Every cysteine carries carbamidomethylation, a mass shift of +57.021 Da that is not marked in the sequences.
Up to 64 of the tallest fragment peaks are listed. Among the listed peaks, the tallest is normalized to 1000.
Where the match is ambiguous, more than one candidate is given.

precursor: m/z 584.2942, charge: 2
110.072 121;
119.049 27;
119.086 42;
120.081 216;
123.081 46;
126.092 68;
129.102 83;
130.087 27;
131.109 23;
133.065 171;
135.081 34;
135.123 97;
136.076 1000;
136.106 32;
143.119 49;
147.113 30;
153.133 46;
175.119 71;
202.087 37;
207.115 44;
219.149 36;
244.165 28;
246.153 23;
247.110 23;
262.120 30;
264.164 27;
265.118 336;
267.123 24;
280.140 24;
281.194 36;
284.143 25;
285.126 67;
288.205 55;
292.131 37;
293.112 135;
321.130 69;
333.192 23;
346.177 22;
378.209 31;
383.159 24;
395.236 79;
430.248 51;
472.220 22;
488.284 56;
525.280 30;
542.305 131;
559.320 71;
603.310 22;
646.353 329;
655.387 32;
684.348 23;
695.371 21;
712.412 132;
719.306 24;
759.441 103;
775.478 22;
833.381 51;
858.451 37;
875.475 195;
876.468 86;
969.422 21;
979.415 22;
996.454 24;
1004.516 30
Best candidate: YEYGIFNQK[Label:13C(6)]
Conf.: 99%
Chemical formula: C49[13C]6H76N12O16; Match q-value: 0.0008; Protein: Glycogen phosphorylase, liver form (Pygl, Q9ET01); Location: 162-170; Observed mass: 1166.574 Da
Ion assignments: 120.081 imm. F, 135.123 y1-H2O, 136.076 imm. Y, 136.106 y1-NH3, 153.133 y1, 262.120 internal-FN, 264.164 y2-NH3, 265.118 a2, 281.194 y2, 293.112 b2, 378.209 y3-NH3, 395.236 y3, 525.280 y4-NH3, 542.305 y4, 655.387 y5, 712.412 y6, 858.451 y7-NH3, 875.475 y7, 1004.516 y8

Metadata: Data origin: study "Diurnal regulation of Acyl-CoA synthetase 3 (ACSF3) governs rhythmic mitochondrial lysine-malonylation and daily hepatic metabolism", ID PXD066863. The specimen is from Mus musculus. Conditions of this sample: material: liver; genotype: Acsf3 knockdown (sh-Acsf3); time: 21 hour; extract: anti-malonyl-lysine antibody enrichment; spike-in: heavy SILAC liver reference mix. Protease used: trypsin. MS2 spectra: HCD, acquired on Orbitrap Exploris 480.